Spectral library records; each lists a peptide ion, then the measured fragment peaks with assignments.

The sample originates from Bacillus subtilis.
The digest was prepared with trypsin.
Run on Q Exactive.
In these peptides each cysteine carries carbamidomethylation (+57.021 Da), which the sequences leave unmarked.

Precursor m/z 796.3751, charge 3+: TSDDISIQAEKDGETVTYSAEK
116.070 105
129.102 359 y1-H2O
130.086 75 y1-NH3
136.075 82 imm(Y)
139.021 116
141.065 473
143.082 84
145.060 62
147.113 128 y1
161.092 769 a2
173.129 103 int IS-CO
175.118 88
178.054 66
189.087 679 b2
201.124 211 int IS
210.023 65
240.134 123
262.152 60
267.349 63
286.103 136 b3-H2O
304.117 83 b3
316.747 67
318.093 101 int SDD
329.147 72 int QAE
341.887 63
347.195 82 y3
355.122 63
355.160 126
401.124 76 b4-H2O
419.137 722 b4
420.148 84
431.177 131 int SDDI
434.225 117 y4
457.106 72
486.209 65
504.227 206
514.211 75 b5-H2O
583.233 63
591.933 61
597.283 136 y5
601.249 65 b6-H2O
617.310 66
619.250 104 b6
660.912 100
673.864 82
676.710 74
679.894 80
685.648 97
690.269 110
690.561 82
692.476 112
698.342 474 y6
708.782 89
709.714 65
713.423 118
713.802 97
717.671 341
718.767 94
726.338 96
730.778 67
732.336 71 b7
734.446 83
738.541 72
744.370 999
747.939 84
749.611 66
758.172 68
762.088 245
764.368 116 y14^2
768.332 79
771.310 73
805.225 78
819.879 202 y15-NH3^2
820.369 204
820.860 97
828.390 440 y15^2
850.506 88
884.927 344 y16^2
885.451 129
898.439 265 y8
919.440 91 y17-H2O^2
928.452 879 y17^2
929.431 408
929.949 83
984.973 130 y18^2
985.501 216
1042.503 339 y19^2
1042.982 223
1084.504 302 y10
1091.004 71 y20-H2O^2
1091.482 99
1100.019 597 y20^2
1133.571 76
1134.549 81 y21-H2O^2
1143.519 137 y21^2
1144.033 316
1199.526 197 y11
1347.651 221
1348.683 106
1976.504 73
Match confidence: 99%

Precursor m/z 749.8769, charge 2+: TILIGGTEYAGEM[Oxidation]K
101.070 24
110.072 14
120.081 23
129.102 81 y1-H2O
130.087 19 y1-NH3
136.075 30 imm(Y)
139.020 47
143.117 20 int IG-CO
147.111 43 y1
159.076 14 int GT
171.110 12 int IG
175.118 30
178.054 30
187.143 762 a2
199.178 252 int IL-CO
210.026 17
215.138 999 b2
216.096 14 int GGT
227.175 114 int IL
228.133 23 int IGG
232.139 13
281.917 14
283.201 20
294.146 50 y2
310.213 22 b3-H2O
328.219 494 b3
329.186 19
367.236 13
413.313 15
416.213 17 y4-CH4SO
480.211 129 y4
551.250 110 y5
586.263 17 y11^2
591.713 22
600.842 15
608.216 18
613.241 15
618.358 15
619.995 21
627.561 15
644.695 22
644.788 22
645.348 16
648.234 23
650.322 16
667.633 15
669.733 20
697.620 23
699.634 19
699.739 18
706.299 18
708.924 17
710.610 21
714.307 85 y6
731.358 15
732.353 15
733.011 22
779.357 24 y7-CH4SO
843.351 30 y7
880.398 19 y8-CH4SO
882.433 15
937.416 22 y9-CH4SO
944.397 17 y8
945.416 20
983.390 19 y9-H2O
994.458 262
995.439 122
1001.418 118 y9
1040.428 50 y10-H2O
1058.429 574 y10
1107.538 157
1108.505 69
1153.522 17 y11-H2O
1171.540 198 y11
1220.604 61 y12-CH4SO
1284.594 97 y12
Match confidence: 99%

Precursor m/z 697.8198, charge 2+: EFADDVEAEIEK
101.071 43
102.055 150 a1
116.070 33
120.081 353 imm(F)
127.049 123
129.102 422 y1-H2O
130.086 166 y1-NH3
136.075 62
141.065 49
143.117 43
144.303 34
147.076 30
147.113 204 y1
148.076 31
159.076 79 int AD-CO
173.092 52
173.128 136
175.118 174
178.052 37
183.075 63
185.163 169
187.071 66 int AD
187.107 56
197.128 43
199.179 42
200.102 125
201.123 61 int VE-CO
213.158 42
215.138 51 int EI-CO
216.123 66
228.097 50
228.136 32
229.120 40 int VE
231.060 37 int DD
231.113 474
239.092 130
243.134 52 int EI
249.122 999 a2
258.144 138 y2-H2O
259.106 207 b2-H2O
269.098 241
276.156 175 y2
277.116 229 b2
284.089 47
302.100 285 int ADD
302.149 59
330.140 224 b3-H2O
355.159 38
360.118 40
373.168 45
374.127 38
389.239 210 y3
390.130 37
445.172 41 b4-H2O
489.274 39
518.282 157 y4
530.202 49
543.631 41
544.232 41
549.253 36
560.195 195 b5-H2O
574.186 38
589.320 318 y5
591.440 43
591.550 50
591.672 33
592.793 42
600.312 36
626.147 64
629.549 52
655.305 40
659.254 77
663.205 49
663.821 43
672.835 62
700.337 150
718.364 596 y6
730.308 52
730.421 74
731.414 50
735.351 42
817.436 258 y7
838.885 58
844.886 46
872.840 42
902.924 39
910.408 45
932.454 369 y8
1047.472 516 y9
1049.497 46
1118.517 549 y10
Match confidence: 99%